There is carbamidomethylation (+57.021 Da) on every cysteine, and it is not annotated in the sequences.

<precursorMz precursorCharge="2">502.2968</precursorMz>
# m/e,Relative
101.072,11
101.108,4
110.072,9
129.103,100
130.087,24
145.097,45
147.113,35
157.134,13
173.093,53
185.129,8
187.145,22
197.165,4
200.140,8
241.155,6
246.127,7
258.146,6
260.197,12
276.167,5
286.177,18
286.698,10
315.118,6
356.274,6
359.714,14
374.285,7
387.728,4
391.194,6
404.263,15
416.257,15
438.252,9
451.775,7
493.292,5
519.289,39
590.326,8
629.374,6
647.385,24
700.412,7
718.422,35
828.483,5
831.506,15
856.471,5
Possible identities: {"TALAKDRTK": "confident"}
Mods: none; Elemental formula: C42H78N14O14; Calculated monoisotopic mass: 1002.5822 Da; Explained intensity: 77%; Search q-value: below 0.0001; Precursor neutral mass: 1002.579 Da; Residues whose order the peaks leave open: R7-T8
Peak annotations:
ion	m/z
imm. K	101.108
y1-H2O	129.103
y1-NH3	130.087
a2	145.097
y1	147.113
internal AL-CO	157.134
b2	173.093
internal AL	185.129
internal AK	200.140
b3	286.177
y6(2+)	359.714
y3	404.263
y7(2+)	416.257
y8(2+)	451.775
parent-H2O(2+)	493.292
y4	519.289
y5-H2O	629.374
y5	647.385
y6-H2O	700.412
y6	718.422
y7	831.506

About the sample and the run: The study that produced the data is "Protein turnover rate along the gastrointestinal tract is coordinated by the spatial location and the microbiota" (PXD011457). The sample was taken from Mus musculus. The sample: fraction: SAX fraction pH 11. The digesting enzyme was trypsin. The method of fragmentation was HCD.